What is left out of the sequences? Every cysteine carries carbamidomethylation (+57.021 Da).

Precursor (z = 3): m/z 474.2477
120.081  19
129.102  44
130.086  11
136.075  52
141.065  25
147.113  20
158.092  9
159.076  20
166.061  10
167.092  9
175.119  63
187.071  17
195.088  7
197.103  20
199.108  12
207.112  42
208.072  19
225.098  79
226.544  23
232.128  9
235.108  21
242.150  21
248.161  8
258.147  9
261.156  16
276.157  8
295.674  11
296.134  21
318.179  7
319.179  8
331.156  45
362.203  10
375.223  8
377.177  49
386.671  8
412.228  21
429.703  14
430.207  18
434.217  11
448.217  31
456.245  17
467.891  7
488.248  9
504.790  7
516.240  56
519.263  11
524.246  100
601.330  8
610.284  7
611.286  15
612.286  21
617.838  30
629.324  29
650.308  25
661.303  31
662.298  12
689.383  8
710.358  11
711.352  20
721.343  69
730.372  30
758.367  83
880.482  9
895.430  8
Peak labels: 129.102 -> y_1-H2O | 617.838 -> y_10^2 | 412.228 -> y_10^3 | 147.113 -> y_1 | 159.076 -> a_2 | 120.081 -> imm(F) | 187.071 -> b_2 | 130.086 -> y_1-NH3 | 258.147 -> y_2-H2O | 880.482 -> y_7 | 276.157 -> y_2 | 375.223 -> y_3 | 504.790 -> y_8^2
Proposed sequence: ADPEKFKTEVEK, probability 90%
Modified residues: none
Elemental formula: C63H101N15O22
Intensity explained: 15%
Bonds covered: 6 of 11
Measured neutral mass: 1419.721 Da
Looks chimeric with: TREEIEHFSDR [z=3] - 175.119 -> y_1 | 377.177 -> y_3 | 516.240 -> b_4 | 524.246 -> y_4 | 629.324 -> b_5 | 661.303 -> y_5 | 758.367 -> b_6 | 895.430 -> b_7

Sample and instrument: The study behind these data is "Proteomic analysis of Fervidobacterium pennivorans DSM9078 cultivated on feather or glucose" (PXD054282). Species of origin: Fervidobacterium pennivorans DSM 9078. Recorded for this sample: strain: DSM 9078; genome: CP003260. The digest was prepared with trypsin. Note that the instrument was Orbitrap Exploris 480.